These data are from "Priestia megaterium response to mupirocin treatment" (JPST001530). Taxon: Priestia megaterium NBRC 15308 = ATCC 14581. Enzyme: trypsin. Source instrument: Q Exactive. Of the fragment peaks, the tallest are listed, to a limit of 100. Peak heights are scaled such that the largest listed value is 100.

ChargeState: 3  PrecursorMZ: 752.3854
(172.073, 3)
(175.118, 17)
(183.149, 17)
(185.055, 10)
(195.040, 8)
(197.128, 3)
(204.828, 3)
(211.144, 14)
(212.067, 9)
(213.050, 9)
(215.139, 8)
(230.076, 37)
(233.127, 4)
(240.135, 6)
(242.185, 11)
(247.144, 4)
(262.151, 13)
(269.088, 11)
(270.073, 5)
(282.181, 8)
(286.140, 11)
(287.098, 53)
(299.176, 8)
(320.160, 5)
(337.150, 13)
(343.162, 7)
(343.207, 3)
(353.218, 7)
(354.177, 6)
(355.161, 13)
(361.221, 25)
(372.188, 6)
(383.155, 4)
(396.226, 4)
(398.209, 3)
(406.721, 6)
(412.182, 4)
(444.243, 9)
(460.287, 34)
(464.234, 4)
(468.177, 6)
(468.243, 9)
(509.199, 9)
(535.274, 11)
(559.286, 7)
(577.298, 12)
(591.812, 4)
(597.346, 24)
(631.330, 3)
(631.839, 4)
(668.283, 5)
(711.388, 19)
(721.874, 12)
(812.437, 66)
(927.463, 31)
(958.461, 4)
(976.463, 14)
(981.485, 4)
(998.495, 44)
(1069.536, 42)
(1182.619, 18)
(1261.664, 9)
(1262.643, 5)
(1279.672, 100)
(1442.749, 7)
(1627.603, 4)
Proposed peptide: DNGLGDLKYPLAADTNHVVSR
Estimated confidence: very strong
Lower-ranked matches: none close
Molecular formula: C97H155N29O33; Precursor mass error: +0.1 ppm; Backbone bonds with an ion: 15 of 20; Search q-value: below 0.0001; From protein: Uncharacterized protein (BG04_3628, A0A0B6AL41); Residues the ladder does not order: D1-N2, L4-K8
Fragment ions: int. NG (172.073); y1 (175.118); int. PL-CO (183.149); int. PL (211.144); b2-H2O (212.067); b2-NH3 (213.050); b2 (230.076); int. LK (242.185); y2 (262.151); b3-H2O (269.088); b3-NH3 (270.073); int. PLA (282.181); int. LGD (286.140); b3 (287.098); y5++ (299.176); int. GLGD (343.162); y3-H2O (343.207); int. PLAA (353.218); y3 (361.221); b4-NH3 (383.155); y7++ (406.721); y4 (460.287); y8++ (464.234); int. PLAAD (468.243); y10++ (535.274); y11++ (591.812); y5 (597.346); y12-H2O++ (631.330); b7-NH3 (668.283); y6 (711.388); y13++ (721.874); y7 (812.437); y8 (927.463); b9-H2O (958.461); b9 (976.463); y9-NH3 (981.485); y9 (998.495); y10 (1069.536); y11 (1182.619); y12-H2O (1261.664); y12-NH3 (1262.643); y12 (1279.672); y13 (1442.749)